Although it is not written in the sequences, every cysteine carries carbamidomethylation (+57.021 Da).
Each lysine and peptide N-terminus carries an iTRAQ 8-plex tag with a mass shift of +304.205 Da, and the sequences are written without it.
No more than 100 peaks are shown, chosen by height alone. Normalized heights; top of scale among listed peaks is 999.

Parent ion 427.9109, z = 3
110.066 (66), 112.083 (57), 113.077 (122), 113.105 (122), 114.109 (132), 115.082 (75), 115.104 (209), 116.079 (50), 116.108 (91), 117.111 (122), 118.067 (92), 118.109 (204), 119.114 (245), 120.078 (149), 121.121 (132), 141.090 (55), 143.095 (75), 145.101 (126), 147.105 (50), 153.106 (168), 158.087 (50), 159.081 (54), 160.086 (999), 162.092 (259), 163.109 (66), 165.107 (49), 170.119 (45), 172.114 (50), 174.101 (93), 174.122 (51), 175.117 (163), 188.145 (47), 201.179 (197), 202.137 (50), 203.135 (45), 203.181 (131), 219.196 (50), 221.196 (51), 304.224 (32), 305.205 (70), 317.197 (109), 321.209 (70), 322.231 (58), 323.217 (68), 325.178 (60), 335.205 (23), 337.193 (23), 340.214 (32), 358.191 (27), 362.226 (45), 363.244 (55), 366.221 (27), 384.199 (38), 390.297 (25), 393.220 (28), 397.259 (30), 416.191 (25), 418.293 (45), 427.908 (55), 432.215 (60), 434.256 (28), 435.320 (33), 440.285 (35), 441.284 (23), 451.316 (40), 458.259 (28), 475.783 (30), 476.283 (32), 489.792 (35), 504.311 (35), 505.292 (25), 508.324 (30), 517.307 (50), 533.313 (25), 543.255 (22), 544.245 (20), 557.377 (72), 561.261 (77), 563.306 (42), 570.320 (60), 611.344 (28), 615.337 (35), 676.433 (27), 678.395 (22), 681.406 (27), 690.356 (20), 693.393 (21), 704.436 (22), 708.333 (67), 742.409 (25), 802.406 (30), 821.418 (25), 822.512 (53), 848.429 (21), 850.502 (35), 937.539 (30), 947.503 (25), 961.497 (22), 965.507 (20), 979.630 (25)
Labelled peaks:
  175.117 y1 +R
  432.215 y3 +QE
  561.261 y4 +E
  708.333 y5 +F
  418.293 b1 +L
  850.502 b4 +RFE
  489.792 b5^2+ +Q
  543.255 y4-18
  557.377 b2-17
  704.436 b3-17
  390.297 a1
  822.512 a4
  427.908 precursor^3+
  113.105 tag reporter
  114.109 tag reporter
  115.104 tag reporter
  116.108 tag reporter
  117.111 tag reporter
  118.109 tag reporter
  119.114 tag reporter
  121.121 tag reporter
Possible identities:
1. LRFEQER	fairly high
Share of listed intensity explained: 28%
Bonds covered: 6 of 6
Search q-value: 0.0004
Neutral mass: 1280.711 Da

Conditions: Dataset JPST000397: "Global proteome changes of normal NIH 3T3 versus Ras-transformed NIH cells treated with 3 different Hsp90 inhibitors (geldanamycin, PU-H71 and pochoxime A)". The sample was taken from Mus musculus. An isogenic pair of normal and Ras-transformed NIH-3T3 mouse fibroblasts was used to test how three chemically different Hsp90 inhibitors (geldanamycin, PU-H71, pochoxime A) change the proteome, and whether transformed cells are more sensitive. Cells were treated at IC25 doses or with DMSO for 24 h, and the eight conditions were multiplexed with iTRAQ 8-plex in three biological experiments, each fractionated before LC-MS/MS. Sample conditions: material: cultured fibroblast cells; time: 24 h treatment; medium: DMEM with 10% fetal bovine serum; mixed in run: normal NIH-3T3 and Ras-transformed NIH-3T3 cells treated with vehicle (DMSO), geldanamycin, PU-H71 or pochoxime A. The sample was digested using trypsin. Acquisition instrument: TripleTOF 5600.